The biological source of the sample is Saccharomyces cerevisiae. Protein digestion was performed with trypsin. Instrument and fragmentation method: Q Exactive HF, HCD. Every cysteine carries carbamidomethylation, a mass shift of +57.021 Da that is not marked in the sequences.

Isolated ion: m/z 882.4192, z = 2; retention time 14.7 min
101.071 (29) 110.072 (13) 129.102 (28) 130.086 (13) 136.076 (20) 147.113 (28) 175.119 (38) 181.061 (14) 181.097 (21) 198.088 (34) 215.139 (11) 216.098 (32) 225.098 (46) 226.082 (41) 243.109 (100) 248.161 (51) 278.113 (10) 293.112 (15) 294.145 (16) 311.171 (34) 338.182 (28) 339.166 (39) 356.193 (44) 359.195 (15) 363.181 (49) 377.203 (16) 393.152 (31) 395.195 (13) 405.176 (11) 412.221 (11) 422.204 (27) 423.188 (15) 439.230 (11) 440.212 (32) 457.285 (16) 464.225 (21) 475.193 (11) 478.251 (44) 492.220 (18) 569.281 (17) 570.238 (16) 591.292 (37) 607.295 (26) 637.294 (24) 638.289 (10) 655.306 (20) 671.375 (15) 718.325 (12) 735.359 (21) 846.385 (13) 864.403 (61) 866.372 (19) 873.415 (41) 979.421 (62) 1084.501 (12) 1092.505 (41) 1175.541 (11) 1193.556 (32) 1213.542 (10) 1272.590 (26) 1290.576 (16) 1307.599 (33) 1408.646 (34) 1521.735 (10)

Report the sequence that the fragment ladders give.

Converting the precursor at m/z 882.4192 (2+) to neutral mass gives 1762.824 Da.

y series, read from the C-terminus, starting from water plus a proton (19.018):
y1 147.113: +128.095 = K
y2 248.161: +101.048 = T
y3 377.203: +129.042 = E
y4 478.251: +101.048 = T
y5 607.295: +129.044 = E
y6 735.359: +128.064 = Q
y7 864.403: +129.044 = E
y8 979.421: +115.018 = D
y9 1092.505: +113.084 = L/I
y10 1193.556: +101.051 = T
y11 1307.599: +114.043 = N
y12 1408.646: +101.047 = T
y13 1521.735: +113.089 = L/I
Last y ion to MH+: 242.10 = a mass that would fit N + Q

b ladder from the N-terminus, baseline proton = 1.007:
b2 243.109: +242.102 = a mass that would fit N + Q
b3 356.193: +113.084 = L/I

Result: <242.102>LTNTLDEQETETK, incomplete where a mass is shown. L stands for leucine or isoleucine, which have the same mass.

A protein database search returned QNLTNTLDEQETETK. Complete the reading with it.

242.102: QN, 242.102 by calculation
Peptide mass: 1762.822 Da (calculated).

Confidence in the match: 99%
What each peak is: 101.07 = a1 | 129.10 = y1-H2O | 130.09 = y1-NH3 | 147.11 = y1 | 198.09 = TN-H2O internal | 215.14 = LT internal | 216.10 = TN internal | 225.10 = b2-H2O | 226.08 = b2-NH3 | 243.11 = b2 | 248.16 = y2 | 338.18 = b3-H2O | 339.17 = b3-NH3 | 356.19 = b3 | 359.20 = y3-H2O | 377.20 = y3 | 439.23 = b4-H2O | 440.21 = b4-NH3 | 478.25 = y4 | 607.30 = y5 | 655.31 = b6-NH3 | 718.33 = y6-NH3 | 735.36 = y6 | 846.39 = y7-H2O | 864.40 = y7 | 873.42 = prec-H2O^2 | 979.42 = y8 | 1092.51 = y9 | 1175.54 = y10-H2O | 1193.56 = y10 | 1290.58 = y11-NH3 | 1307.60 = y11 | 1408.65 = y12 | 1521.74 = y13